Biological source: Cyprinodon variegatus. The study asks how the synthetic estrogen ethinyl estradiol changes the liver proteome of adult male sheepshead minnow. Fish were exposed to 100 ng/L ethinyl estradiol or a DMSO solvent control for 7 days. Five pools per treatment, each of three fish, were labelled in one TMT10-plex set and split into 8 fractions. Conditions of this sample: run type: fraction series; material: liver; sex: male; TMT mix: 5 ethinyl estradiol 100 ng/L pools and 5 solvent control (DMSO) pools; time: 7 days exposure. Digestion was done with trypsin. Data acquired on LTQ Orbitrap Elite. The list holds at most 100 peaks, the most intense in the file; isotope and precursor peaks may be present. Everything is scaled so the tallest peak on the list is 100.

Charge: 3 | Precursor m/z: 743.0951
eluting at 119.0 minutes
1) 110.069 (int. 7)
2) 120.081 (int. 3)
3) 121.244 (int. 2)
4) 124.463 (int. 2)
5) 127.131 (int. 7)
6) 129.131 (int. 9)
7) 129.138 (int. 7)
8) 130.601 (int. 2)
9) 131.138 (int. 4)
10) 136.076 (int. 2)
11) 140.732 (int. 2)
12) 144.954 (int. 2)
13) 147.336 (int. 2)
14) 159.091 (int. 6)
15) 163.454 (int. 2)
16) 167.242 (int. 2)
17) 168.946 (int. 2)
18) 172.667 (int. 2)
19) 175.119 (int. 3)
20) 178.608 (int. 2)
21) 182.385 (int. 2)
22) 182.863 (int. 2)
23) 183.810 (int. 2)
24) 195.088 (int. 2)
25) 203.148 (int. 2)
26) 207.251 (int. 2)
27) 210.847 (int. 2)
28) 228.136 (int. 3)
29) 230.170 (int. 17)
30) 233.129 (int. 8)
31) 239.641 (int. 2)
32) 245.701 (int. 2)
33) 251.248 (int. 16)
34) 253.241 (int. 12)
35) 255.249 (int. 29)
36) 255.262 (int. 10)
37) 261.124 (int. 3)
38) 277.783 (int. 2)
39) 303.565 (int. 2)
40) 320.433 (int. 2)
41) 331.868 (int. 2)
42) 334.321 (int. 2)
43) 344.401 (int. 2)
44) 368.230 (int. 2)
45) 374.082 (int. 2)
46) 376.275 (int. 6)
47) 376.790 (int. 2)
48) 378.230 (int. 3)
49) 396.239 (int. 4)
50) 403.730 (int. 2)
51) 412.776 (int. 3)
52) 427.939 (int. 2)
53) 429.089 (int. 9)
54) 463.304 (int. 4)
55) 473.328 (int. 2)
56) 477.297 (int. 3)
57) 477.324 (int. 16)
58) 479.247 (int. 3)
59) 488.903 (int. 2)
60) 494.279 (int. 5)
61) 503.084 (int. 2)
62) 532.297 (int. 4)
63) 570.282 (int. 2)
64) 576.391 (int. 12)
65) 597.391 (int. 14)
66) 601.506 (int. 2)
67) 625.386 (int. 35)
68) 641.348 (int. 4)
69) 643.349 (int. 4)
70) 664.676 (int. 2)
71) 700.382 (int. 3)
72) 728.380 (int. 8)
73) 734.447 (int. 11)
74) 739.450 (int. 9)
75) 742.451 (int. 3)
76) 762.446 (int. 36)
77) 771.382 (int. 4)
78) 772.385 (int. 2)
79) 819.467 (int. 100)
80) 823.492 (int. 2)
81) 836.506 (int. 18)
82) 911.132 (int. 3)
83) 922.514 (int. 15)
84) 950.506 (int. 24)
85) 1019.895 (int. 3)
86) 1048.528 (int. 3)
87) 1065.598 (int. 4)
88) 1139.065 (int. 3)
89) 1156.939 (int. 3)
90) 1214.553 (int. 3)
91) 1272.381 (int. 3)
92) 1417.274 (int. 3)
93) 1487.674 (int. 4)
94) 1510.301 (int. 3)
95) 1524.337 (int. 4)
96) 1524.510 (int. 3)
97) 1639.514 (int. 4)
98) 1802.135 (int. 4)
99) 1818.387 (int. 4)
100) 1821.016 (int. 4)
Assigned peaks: 376.275 [y(1)], 477.324 [y(2)], 576.391 [y(3)], 739.450 [y(4)], 836.506 [y(5)], 625.386 [b(4)], 762.446 [b(5)], 819.467 [b(6)], 950.506 [b(7)], 532.297 [b(8)^2+], 597.391 [a(4)], 734.447 [a(5)], 922.514 [a(7)], 195.088 [int. HG], 228.136 [int. IN], 233.129 [int. PY-CO], 261.124 [int. PY], 110.069 [Imm-H], 136.076 [Imm-Y], 230.170 [intact tag], 127.131 [reporter ion], 129.131 [reporter ion], 129.138 [reporter ion], 131.138 [reporter ion]
Shortlist:
1. [+229.1629]-QGPLHGMLINTPYVTK[+229.1629] (prob. 0.99)
Modified residues: a TMT 6/10/11-plex tag on the N-terminus and a TMT 6/10/11-plex tag on K16
Chemical formula: C96[13C]8H169N23[15N]2O26S
Calculated mass: 2226.2600 Da
Observed mass: 2226.263 Da